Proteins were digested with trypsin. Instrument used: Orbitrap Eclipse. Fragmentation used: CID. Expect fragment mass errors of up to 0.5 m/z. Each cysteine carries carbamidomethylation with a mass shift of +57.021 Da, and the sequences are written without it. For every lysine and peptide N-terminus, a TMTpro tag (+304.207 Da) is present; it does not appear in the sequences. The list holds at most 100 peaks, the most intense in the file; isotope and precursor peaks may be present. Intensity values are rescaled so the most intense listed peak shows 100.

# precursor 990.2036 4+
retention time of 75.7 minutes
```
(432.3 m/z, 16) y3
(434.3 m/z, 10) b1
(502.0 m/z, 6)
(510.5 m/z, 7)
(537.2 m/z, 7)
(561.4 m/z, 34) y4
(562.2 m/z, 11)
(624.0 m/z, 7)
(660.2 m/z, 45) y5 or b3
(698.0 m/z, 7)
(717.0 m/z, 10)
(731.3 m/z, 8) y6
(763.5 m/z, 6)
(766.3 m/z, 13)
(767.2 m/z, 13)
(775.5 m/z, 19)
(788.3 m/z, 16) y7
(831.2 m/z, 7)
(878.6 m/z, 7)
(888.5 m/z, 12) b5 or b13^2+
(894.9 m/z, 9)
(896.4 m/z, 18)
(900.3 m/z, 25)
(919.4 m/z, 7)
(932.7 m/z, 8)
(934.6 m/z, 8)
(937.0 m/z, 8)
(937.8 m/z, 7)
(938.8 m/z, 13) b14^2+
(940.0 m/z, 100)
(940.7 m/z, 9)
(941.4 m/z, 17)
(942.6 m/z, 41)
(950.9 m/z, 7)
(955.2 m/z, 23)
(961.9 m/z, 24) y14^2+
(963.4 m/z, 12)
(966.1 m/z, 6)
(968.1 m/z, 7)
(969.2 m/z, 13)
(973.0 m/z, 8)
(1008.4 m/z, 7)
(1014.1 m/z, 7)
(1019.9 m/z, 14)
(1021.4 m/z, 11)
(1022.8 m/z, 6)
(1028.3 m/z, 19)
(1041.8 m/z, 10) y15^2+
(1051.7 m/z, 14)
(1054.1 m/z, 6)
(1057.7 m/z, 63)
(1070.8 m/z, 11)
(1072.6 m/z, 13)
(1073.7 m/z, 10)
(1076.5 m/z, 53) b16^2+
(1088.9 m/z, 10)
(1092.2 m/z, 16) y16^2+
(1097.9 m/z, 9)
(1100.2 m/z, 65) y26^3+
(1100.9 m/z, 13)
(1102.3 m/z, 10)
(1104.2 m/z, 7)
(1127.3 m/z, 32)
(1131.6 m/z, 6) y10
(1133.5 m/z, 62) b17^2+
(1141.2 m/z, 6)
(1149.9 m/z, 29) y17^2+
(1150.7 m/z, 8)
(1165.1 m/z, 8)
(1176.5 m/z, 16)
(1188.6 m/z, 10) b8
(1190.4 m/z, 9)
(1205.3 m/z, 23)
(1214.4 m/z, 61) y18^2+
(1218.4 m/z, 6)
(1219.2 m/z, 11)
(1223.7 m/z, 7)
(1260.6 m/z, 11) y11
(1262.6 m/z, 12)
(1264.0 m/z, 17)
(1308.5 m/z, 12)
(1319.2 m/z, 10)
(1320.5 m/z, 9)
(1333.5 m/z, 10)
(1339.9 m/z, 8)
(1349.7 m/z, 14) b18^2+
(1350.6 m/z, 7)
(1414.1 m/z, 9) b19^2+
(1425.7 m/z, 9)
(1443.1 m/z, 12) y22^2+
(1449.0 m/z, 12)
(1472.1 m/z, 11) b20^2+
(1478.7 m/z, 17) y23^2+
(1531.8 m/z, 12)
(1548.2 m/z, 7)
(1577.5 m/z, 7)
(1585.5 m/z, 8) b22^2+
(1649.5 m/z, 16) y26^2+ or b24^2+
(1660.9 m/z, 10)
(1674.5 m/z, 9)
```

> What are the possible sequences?
EPEDINADDEVEDTCDNKEDDLGAVEEQR
Estimated confidence: 0.99

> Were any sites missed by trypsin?
n = 1; after K18.

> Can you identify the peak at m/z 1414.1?
The peak at m/z 1414.1 is b19^2+: the first 19 residues (EPEDINADDEVEDTCDNKE), charge 2+.

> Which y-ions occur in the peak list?
y3, y4, y6, y7, y10, y11, y14, y15, y16, y17, y18, y22, y23 and y26.